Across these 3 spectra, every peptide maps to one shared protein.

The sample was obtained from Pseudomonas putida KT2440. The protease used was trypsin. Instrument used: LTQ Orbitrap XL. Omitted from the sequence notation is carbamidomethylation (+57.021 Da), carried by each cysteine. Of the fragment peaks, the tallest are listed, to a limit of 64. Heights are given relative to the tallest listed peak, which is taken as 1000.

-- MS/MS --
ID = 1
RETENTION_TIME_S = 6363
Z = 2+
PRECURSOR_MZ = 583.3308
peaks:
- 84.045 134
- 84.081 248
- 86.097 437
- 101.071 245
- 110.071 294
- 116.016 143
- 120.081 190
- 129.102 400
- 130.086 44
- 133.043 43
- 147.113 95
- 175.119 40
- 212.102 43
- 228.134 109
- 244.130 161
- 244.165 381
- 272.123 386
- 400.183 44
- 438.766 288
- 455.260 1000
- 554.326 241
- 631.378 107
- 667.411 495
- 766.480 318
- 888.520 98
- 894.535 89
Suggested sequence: DGVQVIVPNPK
Match confidence: near certain, 99%
Not ruled out: n/a
Fragment annotation: 455.260 y4, 667.411 y6, 86.097 immonium L/I, 129.102 y1-H2O, 272.123 b3, 244.165 y2, 766.480 y7, 84.081 immonium K-NH3, 101.071 immonium Q, 554.326 y5, 244.130 a3, 84.045 immonium Q-NH3, 228.134 VQ internal, 147.113 y1, 894.535 y8, 400.183 b4, 130.086 y1-NH3, 212.102 PN internal

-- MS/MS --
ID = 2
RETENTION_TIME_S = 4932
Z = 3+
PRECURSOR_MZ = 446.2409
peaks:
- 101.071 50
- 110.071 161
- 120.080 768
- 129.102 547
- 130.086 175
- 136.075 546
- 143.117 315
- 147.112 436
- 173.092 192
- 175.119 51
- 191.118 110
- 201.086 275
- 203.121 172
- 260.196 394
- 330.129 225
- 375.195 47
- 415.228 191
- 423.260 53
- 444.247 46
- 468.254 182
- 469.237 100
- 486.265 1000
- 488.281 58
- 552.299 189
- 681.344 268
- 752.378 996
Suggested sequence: KGTQAVAEEYLK
Match confidence: near certain, 99%
Not ruled out: n/a
Fragment annotation: 486.265 b5, 752.378 y6, 129.102 y1-H2O, 136.075 immonium Y, 147.112 y1, 260.196 y2, 201.086 AE internal, 681.344 y5, 330.129 AEE internal, 173.092 AE-CO internal, 415.228 b4, 552.299 y4, 468.254 b5-H2O, 130.086 y1-NH3, 469.237 b5-NH3, 423.260 y3, 101.071 immonium Q

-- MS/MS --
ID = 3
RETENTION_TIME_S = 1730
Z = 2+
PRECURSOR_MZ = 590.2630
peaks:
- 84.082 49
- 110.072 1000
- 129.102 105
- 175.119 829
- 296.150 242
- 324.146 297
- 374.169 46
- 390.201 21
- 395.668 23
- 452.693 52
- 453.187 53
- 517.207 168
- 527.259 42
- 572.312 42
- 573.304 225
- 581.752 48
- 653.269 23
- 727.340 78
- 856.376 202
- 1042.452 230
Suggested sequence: HWEAEHNEK
Match confidence: near certain, 99%
Not ruled out: n/a
Fragment annotation: 110.072 immonium H, 324.146 b2, 296.150 a2, 1042.452 y8, 856.376 y7, 517.207 b8(2+), 129.102 y1-H2O, 727.340 y6, 453.187 b3, 452.693 b7(2+), 84.082 immonium K-NH3, 581.752 precursor-NH3(2+), 527.259 y4, 395.668 b6(2+), 653.269 b5, 390.201 y3

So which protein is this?
Sulfate ABC transporter (sbp-I, Q88EZ5).

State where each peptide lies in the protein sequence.
HWEAEHNEK (48-56), DGVQVIVPNPK (140-150), KGTQAVAEEYLK (254-265).

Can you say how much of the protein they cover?
A total of 32 of 332 residues (10%).